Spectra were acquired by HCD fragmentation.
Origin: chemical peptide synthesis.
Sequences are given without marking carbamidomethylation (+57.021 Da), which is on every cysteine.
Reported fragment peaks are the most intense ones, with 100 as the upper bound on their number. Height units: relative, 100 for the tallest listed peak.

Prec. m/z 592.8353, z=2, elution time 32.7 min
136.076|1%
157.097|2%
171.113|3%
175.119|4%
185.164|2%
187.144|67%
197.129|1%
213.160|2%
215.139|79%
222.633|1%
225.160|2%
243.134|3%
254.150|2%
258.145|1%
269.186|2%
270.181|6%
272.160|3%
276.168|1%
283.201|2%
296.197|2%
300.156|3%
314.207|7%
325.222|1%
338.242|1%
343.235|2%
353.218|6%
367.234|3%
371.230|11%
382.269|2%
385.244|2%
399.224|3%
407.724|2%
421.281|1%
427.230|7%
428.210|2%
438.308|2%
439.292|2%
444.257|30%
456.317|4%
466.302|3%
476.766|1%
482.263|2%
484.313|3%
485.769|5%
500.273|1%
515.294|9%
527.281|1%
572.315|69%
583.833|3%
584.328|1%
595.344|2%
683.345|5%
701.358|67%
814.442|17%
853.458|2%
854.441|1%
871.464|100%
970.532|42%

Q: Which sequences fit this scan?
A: TLVGLEGAPATR
Confidence: high, 99%

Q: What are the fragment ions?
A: y1 (175.119) | y2 (276.168) | y4 (444.257) | y5 (515.294) | y6 (572.315) | y7 (701.358) | y8 (814.442) | y8²⁺ (407.724) | y9 (871.464) | y10 (970.532) | y10²⁺ (485.769) | b2 (215.139) | b3 (314.207) | b4 (371.230) | b5 (484.313) | y4-NH3 (427.230) | y7-H2O (683.345) | y9-H2O (853.458) | y9-NH3 (854.441) | y10-H2O²⁺ (476.766) | b2-H2O (197.129) | b3-H2O (296.197) | b4-H2O (353.218) | b5-H2O (466.302) | b6-H2O (595.344) | a2 (187.144) | a4 (343.235) | a5 (456.317) | parent-H2O²⁺ (583.833) | parent-NH3²⁺ (584.328) | internal-VG (157.097) | internal-GL (171.113) | internal-LV-CO (185.164) | internal-LV (213.160) | internal-LE (243.134) | internal-LVG (270.181) | internal-GLE (300.156) | internal-VGLE (399.224)

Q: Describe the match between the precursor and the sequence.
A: Theory gives m/z 592.8353; the error is then 0.0 ppm.

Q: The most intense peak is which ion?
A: At m/z 871.464: y9, corresponding to the last 9 residues (GLEGAPATR), charge 1+.

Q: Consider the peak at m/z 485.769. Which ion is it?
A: Identity of m/z 485.769: y10²⁺ - the last 10 residues (VGLEGAPATR), charge 2+.